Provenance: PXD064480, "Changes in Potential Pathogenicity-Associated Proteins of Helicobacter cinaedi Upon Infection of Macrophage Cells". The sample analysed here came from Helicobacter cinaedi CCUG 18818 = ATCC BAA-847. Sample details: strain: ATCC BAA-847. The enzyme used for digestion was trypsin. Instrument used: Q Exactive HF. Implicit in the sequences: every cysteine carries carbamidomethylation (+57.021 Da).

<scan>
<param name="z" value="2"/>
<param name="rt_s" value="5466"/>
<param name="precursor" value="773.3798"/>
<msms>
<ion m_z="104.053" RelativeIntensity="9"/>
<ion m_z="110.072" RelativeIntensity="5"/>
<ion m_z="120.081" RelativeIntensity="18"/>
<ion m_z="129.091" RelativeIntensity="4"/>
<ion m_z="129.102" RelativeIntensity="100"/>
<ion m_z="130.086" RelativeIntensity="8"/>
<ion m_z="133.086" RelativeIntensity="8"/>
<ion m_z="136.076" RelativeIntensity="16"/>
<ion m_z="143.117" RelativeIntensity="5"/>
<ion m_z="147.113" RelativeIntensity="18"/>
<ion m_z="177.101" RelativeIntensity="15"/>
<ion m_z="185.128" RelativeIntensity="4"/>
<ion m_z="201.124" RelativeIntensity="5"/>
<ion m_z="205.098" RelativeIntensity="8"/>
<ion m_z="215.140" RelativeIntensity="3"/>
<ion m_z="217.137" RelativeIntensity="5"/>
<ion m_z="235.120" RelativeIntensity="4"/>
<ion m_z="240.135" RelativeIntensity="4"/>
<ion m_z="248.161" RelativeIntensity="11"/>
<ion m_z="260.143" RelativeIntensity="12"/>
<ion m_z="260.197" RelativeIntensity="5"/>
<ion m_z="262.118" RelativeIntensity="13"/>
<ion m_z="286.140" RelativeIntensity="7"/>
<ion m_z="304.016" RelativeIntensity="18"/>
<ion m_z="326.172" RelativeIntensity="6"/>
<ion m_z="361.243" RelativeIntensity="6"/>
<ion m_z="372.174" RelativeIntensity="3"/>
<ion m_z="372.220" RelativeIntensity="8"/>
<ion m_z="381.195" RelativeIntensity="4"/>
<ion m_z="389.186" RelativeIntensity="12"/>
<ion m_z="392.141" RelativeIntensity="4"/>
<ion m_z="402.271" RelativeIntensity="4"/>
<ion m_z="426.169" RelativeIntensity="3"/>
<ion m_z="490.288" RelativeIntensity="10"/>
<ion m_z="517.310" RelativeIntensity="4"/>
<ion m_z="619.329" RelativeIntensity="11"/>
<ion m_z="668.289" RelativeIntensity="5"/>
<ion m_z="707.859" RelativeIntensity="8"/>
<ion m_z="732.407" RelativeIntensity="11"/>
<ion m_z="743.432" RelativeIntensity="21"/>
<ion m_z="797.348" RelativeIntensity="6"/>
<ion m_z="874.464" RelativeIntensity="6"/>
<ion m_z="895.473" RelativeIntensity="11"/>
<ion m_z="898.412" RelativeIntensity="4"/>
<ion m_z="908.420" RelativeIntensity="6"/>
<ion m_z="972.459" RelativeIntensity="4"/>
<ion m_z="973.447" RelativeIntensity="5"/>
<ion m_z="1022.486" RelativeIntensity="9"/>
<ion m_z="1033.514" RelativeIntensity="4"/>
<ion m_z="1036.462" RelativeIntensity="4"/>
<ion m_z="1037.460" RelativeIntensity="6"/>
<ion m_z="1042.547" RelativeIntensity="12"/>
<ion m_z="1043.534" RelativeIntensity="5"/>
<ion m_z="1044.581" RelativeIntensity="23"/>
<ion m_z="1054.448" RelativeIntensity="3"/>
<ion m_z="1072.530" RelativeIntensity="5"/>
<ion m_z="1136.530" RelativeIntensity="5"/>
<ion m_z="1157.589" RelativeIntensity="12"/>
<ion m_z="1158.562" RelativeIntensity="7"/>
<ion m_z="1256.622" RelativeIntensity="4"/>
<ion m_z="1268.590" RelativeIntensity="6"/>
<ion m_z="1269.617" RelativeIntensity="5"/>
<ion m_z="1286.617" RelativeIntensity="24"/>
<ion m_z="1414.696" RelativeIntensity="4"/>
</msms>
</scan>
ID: MKEDFYLEELTK
Assignment confidence: 99%
Other possibilities: none
PTMs: none; Molecular formula: C70H108N14O23S; Protein: ADP/GDP-polyphosphate phosphotransferase (ppk2, A0AAI8MHA8); Residues: 29-40; Species: Helicobacter cinaedi
Explained peaks: 104.053 imm(M), 120.081 imm(F), 129.102 y1-H2O, 130.086 y1-NH3, 136.076 imm(Y), 147.113 y1, 248.161 y2, 260.143 b2, 361.243 y3, 372.174 int(LEE), 389.186 b3, 426.169 int(DFY), 490.288 y4, 619.329 y5, 707.859 y11²⁺, 732.407 y6, 895.473 y7, 1042.547 y8, 1268.590 y10-H2O, 1286.617 y10, 1414.696 y11